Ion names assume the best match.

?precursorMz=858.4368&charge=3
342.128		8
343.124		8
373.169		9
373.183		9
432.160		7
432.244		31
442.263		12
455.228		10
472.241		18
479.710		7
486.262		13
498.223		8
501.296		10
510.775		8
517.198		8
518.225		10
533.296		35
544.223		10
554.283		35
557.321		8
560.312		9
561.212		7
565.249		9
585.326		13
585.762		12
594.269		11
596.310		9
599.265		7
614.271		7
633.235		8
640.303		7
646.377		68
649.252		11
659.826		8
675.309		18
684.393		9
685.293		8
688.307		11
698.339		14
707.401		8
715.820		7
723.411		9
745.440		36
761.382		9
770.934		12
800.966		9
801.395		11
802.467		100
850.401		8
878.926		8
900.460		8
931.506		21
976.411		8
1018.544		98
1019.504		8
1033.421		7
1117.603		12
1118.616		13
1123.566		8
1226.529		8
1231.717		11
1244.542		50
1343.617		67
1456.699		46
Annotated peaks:
- 342.128: DPE internal
- 432.244: y4
- 533.296: y5
- 554.283: b5
- 646.377: y6
- 649.252: PESGYD internal
- 698.339: b7
- 745.440: y7
- 770.934: y16^2+
- 802.467: y8
- 931.506: y9
- 976.411: b9
- 1018.544: y10
- 1117.603: y11
- 1118.616: y11 isotope
- 1123.566: y23^2+
- 1226.529: b13-18
- 1244.542: b13
- 1343.617: b14
- 1456.699: b15
Rank 1: LVDPESGYDGPGGVIVSEGVITDVAK
ID confidence: 99%
Lower-ranked matches: -
Monoisotopic mass: 2572.2908 Da; Matched intensity: 62%; Bonds covered: 15 of 25; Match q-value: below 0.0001; Protein: Dihydroorotase (CCNA_02526, A0A0H3CAV9); Protein positions: 14-39; Organism: Caulobacter vibrioides

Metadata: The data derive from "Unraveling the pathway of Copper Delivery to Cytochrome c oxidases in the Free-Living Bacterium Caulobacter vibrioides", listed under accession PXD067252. Biological source: Caulobacter vibrioides NA1000. Conditions of this sample: strain: NA1000; material: whole cells. Peptides were generated by digestion with trypsin. Mass spectrometer: timsTOF Pro.